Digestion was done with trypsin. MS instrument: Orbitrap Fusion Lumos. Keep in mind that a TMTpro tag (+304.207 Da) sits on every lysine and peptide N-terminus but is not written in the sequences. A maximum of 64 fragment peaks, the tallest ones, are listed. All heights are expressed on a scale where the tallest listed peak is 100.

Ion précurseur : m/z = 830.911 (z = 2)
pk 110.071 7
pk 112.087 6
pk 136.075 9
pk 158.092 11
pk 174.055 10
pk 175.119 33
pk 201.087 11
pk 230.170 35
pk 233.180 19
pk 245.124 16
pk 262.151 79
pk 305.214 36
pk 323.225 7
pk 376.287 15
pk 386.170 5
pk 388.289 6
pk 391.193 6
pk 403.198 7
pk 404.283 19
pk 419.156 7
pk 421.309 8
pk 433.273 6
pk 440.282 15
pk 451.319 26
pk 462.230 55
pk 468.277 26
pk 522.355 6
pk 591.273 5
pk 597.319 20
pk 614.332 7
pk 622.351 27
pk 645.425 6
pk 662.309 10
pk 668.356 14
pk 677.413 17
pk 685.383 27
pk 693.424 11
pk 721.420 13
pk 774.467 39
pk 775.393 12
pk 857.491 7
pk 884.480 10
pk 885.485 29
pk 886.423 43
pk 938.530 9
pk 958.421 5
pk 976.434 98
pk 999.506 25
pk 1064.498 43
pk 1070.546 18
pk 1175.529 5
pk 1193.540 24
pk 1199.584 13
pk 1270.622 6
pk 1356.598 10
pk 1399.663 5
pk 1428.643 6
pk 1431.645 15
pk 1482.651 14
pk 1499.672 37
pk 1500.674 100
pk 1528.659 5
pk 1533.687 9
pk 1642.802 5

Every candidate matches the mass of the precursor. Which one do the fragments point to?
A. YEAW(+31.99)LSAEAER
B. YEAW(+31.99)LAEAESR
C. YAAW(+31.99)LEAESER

Best fit: B
b and y ions matched in the spectrum: 10 for A, 18 for B and 7 for C.

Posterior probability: 90%
Peak identities: 112.087 [Imm-R-NH3], 136.075 [Imm-Y], 158.092 [y1-NH3], 175.119 [y1], 201.087 [EA internal], 245.124 [y2-NH3], 262.151 [y2], 305.214 [cleaved tag], 391.193 [y3], 403.198 [AW(+31.99)L internal], 419.156 [EAW(+31.99) internal], 440.282 [a1], 462.230 [y4], 468.277 [b1], 591.273 [y5], 597.319 [b2], 662.309 [y6], 668.356 [b3], 775.393 [y7], 886.423 [b4], 976.434 [y8-NH3], 999.506 [b5], 1064.498 [y9], 1070.546 [b6], 1175.529 [y10-H2O], 1193.540 [y10], 1199.584 [b7], 1270.622 [b8], 1399.663 [b9]